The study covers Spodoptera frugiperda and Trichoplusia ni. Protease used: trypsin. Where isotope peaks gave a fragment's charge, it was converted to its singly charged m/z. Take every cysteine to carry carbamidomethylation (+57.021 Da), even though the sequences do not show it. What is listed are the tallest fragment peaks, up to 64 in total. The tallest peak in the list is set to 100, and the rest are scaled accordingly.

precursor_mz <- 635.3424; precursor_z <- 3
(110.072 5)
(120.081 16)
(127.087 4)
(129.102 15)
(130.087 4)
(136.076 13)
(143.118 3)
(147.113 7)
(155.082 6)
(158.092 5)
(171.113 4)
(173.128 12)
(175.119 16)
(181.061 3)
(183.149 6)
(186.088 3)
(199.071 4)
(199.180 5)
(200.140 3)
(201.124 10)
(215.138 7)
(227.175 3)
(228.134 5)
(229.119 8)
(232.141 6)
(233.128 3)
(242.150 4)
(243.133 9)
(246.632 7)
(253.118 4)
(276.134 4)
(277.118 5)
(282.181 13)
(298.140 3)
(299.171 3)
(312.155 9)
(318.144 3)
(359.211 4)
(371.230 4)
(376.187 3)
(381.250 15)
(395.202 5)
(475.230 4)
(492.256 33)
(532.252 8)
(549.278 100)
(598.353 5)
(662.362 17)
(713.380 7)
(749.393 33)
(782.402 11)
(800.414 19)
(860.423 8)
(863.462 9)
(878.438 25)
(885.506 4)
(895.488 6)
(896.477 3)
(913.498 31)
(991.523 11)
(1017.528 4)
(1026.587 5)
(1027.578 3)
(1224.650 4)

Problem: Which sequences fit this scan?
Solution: KEINLDSILESLGPYGR
Conf.: very strong

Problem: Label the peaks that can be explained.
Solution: {"internal GP-CO": 127.087, "imm. Y": 136.076, "internal LG-CO": 143.118, "internal GP": 155.082, "y1-NH3": 158.092, "internal LG": 171.113, "internal SI-CO": 173.128, "y1": 175.119, "internal IL-CO": 199.180, "internal IN-CO": 200.140, "internal SI": 201.124, "internal EI-CO": 215.138, "internal IL": 227.175, "internal IN": 228.134, "internal LD": 229.119, "y2": 232.141, "internal EI": 243.133, "y4 2+": 246.632, "internal GPY": 318.144, "b3": 371.230, "y3": 395.202, "y4-NH3": 475.230, "y4": 492.256, "y5-NH3": 532.252, "y5": 549.278, "b5": 598.353, "y6": 662.362, "b6": 713.380, "y7": 749.393, "b7-H2O": 782.402, "b7": 800.414, "y8-H2O": 860.423, "y8": 878.438, "a8": 885.506, "b8-H2O": 895.488, "b8-NH3": 896.477, "b8": 913.498, "y9": 991.523, "b9": 1026.587, "b11-H2O": 1224.650}

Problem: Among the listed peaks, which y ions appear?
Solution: y1, y2, y3, y4, y5, y6, y7, y8 and y9.

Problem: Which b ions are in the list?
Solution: b3, b5, b6, b7, b8 and b9.